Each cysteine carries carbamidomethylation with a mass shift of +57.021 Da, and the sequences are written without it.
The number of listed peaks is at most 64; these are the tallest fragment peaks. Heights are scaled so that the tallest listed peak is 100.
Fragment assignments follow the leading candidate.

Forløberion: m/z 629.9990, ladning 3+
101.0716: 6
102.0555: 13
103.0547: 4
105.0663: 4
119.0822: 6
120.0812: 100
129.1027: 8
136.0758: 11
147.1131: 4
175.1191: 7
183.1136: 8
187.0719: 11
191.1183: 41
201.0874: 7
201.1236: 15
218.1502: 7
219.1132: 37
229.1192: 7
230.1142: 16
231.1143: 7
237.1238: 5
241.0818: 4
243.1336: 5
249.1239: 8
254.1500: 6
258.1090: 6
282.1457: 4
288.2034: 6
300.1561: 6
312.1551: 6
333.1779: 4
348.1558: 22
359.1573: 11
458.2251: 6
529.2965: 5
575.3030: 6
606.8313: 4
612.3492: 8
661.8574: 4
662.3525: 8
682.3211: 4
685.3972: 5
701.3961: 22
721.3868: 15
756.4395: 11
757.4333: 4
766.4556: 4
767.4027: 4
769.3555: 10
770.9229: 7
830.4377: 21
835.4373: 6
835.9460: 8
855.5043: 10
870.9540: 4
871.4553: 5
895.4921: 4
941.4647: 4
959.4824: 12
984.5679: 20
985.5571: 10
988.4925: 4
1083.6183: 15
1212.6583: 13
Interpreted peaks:
  218.1502 y2
  333.1779 y3
  529.2965 y5
  685.3972 y6
  756.4395 y7
  855.5043 y8
  1083.6183 y10
  1212.6583 y11
  606.8313 y11(2+)
  721.3868 y13(2+)
  770.9229 y14(2+)
  835.4373 y15(2+)
  870.9540 y16(2+)
  219.1132 b2
  348.1558 b3
  201.1236 y2-NH3
  661.8574 y12-H2O(2+)
  662.3525 y12-NH3(2+)
  191.1183 a2
  201.0874 internal AE
  229.1192 internal EV
  230.1142 internal TQ
  258.1090 internal QE
  282.1457 internal AEV-H2O
  300.1561 internal AEV
  312.1551 internal PVD
  359.1573 internal TQE
  458.2251 internal EVTQ
  101.0716 imm Q
  102.0555 imm E
  120.0812 imm F
  835.9460 y15(2+) iso1
  871.4553 y16(2+) iso1
Peptide call: FAEVTQEVEVARPVDKA
Confidence: 99%
Calculated monoisotopic mass: 1886.9738 Da
Error: +0.7 ppm
Protein match: Kinesin-like protein KIF23 (KIF23, Q02241)
Position in protein: 429-445
Taxon: Homo sapiens

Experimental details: This one is from Homo sapiens. Conditions of this sample: material: cultured cells; method: SILAC triplex (light, medium, heavy), Q Exactive HCD DDA; mixed cell types: embryonic stem cells, embryonic stem cell-derived MSC, bone marrow-derived MSC; extract: nuclear protein fraction; fraction: 1. The data were collected using HCD fragmentation.